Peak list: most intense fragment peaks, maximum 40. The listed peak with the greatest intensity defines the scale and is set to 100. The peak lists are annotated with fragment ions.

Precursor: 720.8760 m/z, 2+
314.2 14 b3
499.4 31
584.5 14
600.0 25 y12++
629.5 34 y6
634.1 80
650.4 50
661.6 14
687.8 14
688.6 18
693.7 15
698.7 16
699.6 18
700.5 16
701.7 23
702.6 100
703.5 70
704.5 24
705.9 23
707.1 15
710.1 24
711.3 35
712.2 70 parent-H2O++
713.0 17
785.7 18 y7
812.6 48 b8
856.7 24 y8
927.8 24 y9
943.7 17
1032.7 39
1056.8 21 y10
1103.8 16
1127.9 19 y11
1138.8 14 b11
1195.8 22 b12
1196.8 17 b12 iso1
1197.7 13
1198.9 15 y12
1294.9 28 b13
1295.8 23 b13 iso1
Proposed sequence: [Acetyl]-AEAAEAARPTQGVK
Assignment confidence: 0.99
Modifications: acetylation on the N-terminus | From protein: Oxidoreductase (SELMODRAFT_451007, D8RT01) | Order not fixed by the main ion series: A1-E2, P9-Q11

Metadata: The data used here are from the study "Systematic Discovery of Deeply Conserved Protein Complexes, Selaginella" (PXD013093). Taxonomy: Selaginella moellendorffii. Experimental condition: run type: fraction series; material: green tissue; extract: native protein extract, size exclusion chromatography; fraction: SEC fraction 26. Proteolytic enzyme: trypsin. The mass spectrometer was Orbitrap Fusion Lumos. Low-resolution MS/MS; allow 0.5 m/z on fragment masses.